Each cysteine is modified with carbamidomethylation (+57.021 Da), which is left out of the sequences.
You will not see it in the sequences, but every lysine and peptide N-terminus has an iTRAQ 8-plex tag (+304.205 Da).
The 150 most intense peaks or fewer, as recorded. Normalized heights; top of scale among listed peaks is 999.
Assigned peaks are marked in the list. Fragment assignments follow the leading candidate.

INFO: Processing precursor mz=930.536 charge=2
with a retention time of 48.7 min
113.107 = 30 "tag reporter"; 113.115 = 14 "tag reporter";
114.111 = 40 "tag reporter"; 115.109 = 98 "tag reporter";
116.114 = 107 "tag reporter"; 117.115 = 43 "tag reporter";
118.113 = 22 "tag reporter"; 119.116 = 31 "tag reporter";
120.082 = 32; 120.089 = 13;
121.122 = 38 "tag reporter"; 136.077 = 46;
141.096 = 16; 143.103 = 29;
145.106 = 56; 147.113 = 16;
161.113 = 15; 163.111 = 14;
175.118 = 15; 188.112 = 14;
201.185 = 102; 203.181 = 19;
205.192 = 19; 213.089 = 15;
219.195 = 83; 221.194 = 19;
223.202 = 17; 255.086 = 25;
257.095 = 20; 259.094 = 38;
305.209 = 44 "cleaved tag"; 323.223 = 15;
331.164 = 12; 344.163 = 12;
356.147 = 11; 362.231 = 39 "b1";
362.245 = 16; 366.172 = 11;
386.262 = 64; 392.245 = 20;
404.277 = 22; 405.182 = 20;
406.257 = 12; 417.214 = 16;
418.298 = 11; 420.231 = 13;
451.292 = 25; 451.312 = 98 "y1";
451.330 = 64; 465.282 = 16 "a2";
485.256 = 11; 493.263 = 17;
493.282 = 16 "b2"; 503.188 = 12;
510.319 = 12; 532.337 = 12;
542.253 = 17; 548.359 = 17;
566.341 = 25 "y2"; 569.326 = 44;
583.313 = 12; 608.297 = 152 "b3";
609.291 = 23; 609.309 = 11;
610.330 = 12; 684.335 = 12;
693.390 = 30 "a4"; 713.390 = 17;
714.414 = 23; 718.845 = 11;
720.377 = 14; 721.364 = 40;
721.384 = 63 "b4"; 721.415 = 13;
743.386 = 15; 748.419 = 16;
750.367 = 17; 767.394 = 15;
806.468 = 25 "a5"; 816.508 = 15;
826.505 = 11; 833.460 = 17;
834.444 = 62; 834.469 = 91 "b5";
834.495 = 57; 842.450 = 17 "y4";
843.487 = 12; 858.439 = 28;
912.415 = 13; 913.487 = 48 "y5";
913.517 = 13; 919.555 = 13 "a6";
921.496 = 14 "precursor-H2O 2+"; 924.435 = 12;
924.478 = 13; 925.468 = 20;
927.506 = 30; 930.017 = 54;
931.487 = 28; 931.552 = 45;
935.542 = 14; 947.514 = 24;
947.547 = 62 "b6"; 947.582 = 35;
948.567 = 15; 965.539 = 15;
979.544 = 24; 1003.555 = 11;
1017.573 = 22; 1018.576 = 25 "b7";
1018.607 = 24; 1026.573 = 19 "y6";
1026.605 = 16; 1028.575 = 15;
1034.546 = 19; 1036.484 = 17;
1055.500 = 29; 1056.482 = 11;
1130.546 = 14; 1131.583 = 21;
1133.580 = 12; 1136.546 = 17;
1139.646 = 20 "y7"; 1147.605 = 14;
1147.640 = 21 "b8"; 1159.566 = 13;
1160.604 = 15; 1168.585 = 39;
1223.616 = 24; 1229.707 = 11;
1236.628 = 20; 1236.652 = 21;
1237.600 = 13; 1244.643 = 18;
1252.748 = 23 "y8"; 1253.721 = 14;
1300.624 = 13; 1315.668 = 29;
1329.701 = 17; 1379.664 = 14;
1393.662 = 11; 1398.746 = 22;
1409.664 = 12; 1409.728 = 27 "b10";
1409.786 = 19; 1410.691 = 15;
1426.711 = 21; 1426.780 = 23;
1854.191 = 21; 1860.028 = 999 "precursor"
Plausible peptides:
#1 GMDLLLAEFDK (high)
Modifications: only the fixed ones | Elemental formula: C70[13C]14H138N18[15N]2O24S | Calculated mass: 1859.0324 Da | Intensity explained: 47% | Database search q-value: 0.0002 | Neutral mass: 1859.057 Da | Order not fixed by the main ion series: none

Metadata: organism=Arachis hypogaea. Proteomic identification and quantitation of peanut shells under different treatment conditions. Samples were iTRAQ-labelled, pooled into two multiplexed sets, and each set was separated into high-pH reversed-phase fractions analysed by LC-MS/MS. The sample: run type: fraction series; material: shell; extract: high-pH reversed-phase peptide fraction; itraq channels: mixed treatment conditions. The protease here was trypsin. Run on TripleTOF 5600.